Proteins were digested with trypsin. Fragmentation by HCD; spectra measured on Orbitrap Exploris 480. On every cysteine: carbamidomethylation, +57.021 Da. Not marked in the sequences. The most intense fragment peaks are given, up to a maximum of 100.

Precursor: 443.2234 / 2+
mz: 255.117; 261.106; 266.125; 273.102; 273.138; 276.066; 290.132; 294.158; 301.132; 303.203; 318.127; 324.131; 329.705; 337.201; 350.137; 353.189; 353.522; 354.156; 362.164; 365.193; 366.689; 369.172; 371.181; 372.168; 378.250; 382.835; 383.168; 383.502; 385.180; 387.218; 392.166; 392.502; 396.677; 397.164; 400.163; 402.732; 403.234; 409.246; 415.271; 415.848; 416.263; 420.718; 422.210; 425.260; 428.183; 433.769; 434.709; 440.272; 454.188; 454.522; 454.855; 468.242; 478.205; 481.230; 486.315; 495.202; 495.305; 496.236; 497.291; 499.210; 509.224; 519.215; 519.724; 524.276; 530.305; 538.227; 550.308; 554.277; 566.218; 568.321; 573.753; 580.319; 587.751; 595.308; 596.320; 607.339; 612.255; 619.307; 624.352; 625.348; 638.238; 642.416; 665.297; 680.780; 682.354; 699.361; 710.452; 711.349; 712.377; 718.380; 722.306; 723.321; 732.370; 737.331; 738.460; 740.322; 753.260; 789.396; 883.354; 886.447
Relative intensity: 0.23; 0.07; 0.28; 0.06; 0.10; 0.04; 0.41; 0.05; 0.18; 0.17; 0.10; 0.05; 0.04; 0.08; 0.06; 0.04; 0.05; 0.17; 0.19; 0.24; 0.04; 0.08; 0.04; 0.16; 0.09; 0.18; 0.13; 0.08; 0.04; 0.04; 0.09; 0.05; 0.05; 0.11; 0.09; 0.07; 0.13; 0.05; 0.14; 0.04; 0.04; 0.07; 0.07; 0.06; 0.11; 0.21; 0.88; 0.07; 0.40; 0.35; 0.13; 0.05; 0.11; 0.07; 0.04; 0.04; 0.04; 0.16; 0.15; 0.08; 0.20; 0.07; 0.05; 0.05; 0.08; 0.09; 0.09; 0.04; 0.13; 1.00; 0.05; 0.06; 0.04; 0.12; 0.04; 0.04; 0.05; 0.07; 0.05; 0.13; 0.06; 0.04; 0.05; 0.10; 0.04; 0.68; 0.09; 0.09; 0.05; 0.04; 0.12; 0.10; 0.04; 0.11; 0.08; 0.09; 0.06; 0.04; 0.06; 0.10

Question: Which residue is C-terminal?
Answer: K (lysine).

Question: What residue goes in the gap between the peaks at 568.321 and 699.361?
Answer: The spacing comes out at 131.040. That corresponds to methionine (M), residue mass 131.040.

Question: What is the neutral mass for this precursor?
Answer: The neutral mass is 884.432 Da, from (m/z − 1.00728) × 2.

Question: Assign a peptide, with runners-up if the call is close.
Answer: WMAGHVGK (prob. 0.95)

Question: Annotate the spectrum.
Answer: 568.321 = y6 | 434.709 = precursor-NH3++ | 699.361 = y7 | 290.132 = a2 | 266.125 = int(AGH) | 365.193 = int(AGHV) | 303.203 = y3 | 397.164 = int(MAGH) | 318.127 = b2 | 294.158 = int(GHV)

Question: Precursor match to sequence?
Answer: m/z calculated: 443.2236. Resulting error: -0.5 ppm.

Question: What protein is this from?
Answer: exoribonuclease II (MXAN_0024, Q1DGB6), residues 545 to 552.